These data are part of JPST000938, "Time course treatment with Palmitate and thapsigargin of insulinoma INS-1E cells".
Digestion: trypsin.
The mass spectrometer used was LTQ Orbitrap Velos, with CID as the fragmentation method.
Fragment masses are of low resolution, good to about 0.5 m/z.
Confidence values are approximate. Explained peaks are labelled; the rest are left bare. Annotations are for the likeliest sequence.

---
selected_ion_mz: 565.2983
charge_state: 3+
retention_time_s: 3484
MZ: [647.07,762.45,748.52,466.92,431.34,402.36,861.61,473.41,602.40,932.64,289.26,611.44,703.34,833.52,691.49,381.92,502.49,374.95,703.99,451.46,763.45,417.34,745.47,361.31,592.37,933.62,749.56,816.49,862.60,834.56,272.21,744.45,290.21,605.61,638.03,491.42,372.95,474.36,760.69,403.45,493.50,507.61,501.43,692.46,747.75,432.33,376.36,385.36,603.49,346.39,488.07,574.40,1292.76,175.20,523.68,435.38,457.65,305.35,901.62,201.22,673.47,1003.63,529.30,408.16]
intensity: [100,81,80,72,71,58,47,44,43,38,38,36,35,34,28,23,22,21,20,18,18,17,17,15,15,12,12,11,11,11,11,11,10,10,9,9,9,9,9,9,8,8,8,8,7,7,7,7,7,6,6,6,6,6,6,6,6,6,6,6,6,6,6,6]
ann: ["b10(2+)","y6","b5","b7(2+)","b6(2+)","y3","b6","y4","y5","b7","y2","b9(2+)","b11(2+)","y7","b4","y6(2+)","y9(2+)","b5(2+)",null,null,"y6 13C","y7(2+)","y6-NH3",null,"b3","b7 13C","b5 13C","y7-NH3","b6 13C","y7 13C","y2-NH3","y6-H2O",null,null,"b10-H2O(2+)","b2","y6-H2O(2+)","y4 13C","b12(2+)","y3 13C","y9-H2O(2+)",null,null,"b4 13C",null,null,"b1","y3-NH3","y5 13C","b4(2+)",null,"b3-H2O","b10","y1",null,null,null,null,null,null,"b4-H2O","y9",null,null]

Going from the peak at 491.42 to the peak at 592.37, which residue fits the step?
The two peaks differ by 100.95; this matches threonine (T), residue mass 101.05.

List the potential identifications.
[+304.2054]-ADTVGLAC[+57.0215]EAINR
Confidence: 99%